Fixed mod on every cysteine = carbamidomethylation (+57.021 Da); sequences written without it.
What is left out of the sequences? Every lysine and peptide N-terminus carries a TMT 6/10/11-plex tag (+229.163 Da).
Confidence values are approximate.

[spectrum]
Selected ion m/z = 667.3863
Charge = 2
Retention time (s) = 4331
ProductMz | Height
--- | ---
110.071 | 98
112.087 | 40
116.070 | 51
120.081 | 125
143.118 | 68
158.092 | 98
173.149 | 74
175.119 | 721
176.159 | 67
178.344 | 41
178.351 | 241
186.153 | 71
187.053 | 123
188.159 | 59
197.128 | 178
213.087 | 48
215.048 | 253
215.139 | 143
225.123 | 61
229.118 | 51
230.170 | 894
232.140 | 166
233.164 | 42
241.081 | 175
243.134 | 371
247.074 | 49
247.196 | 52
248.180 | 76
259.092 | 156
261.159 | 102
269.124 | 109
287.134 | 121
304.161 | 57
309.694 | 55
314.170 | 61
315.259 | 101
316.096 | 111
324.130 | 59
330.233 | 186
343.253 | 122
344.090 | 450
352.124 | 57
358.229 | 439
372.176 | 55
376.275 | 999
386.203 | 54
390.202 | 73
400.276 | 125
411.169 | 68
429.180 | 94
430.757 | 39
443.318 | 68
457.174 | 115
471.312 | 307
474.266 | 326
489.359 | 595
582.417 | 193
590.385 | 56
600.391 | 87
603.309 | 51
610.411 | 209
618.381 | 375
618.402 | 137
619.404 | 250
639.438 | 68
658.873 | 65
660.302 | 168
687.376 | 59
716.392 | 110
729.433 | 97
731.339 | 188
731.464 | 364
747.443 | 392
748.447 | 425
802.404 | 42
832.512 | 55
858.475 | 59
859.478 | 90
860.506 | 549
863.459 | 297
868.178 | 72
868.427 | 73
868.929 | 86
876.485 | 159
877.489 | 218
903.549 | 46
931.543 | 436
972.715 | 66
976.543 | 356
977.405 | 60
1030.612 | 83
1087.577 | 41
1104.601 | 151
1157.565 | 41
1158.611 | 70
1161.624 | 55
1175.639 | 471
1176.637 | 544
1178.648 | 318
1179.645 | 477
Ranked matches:
  QLFLEAVER: 99%
Mods: only the fixed ones | Monoisotopic mass: 1332.7604 Da | Share of listed intensity explained: 36% | Bond coverage: 8 of 8 | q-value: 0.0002 | Taxon: Homo sapiens | Residues whose order the peaks leave open: none
Annotation: 175.119 -> y1; 304.161 -> y2; 474.266 -> y4; 603.309 -> y5; 716.392 -> y6; 863.459 -> y7; 976.543 -> y8; 358.229 -> b1; 471.312 -> b2; 618.381 -> b3; 731.464 -> b4; 860.506 -> b5; 931.543 -> b6; 1030.612 -> b7; 158.092 -> y1-NH3; 287.134 -> y2-NH3; 386.203 -> y3-NH3; 330.233 -> a1; 443.318 -> a2; 590.385 -> a3; 832.512 -> a5; 903.549 -> a6; 658.873 -> p-NH3++; 314.170 -> internal LEA; 390.202 -> internal FLE; 112.087 -> imm. R-NH3; 120.081 -> imm. F; 230.170 -> cleaved tag

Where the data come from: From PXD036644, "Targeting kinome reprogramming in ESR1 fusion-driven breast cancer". The study's record names Homo sapiens and Mus musculus. The study profiles proteome, phosphoproteome and enriched kinome of estrogen receptor-positive breast cancer patient-derived xenograft tumors, including ESR1 fusion-driven models, to find kinase reprogramming that could be targeted. Tumors were compared in multiplexed TMT experiments with deep fractionation and by targeted kinobead assays. The digest was prepared with trypsin. Recorded with HCD fragmentation (instrument: LTQ Orbitrap).